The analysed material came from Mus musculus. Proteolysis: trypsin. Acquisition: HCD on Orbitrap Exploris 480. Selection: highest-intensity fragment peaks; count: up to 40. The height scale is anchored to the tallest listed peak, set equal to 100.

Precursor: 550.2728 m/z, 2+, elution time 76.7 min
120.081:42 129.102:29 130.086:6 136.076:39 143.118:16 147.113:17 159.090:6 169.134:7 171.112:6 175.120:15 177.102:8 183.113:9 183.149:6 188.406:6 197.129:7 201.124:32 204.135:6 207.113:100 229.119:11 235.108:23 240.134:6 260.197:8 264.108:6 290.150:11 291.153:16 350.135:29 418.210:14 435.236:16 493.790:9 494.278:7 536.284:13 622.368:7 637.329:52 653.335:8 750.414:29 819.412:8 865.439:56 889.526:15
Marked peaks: 175.120 = y1 +R; 435.236 = y3 +PY; 536.284 = y4 +T; 637.329 = y5 +T; 750.414 = y6 +L; 865.439 = y7 +D; 235.108 = b2 +SF; 350.135 = b3 +D; 418.210 = y3-NH3; 207.113 = a2; 201.124 = DL-CO internal; 229.119 = DL internal; 120.081 = immonium F; 136.076 = immonium Y
Top hit: SFDLTTPYR
Certainty: 0.99
Also possible: -
Mass error: -3.2 ppm; Intensity explained: 67%; Backbone bonds with an ion: 6 of 8; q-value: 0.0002; Species: Mus musculus; Stretches of unproven order: S1-F2, P7-Y8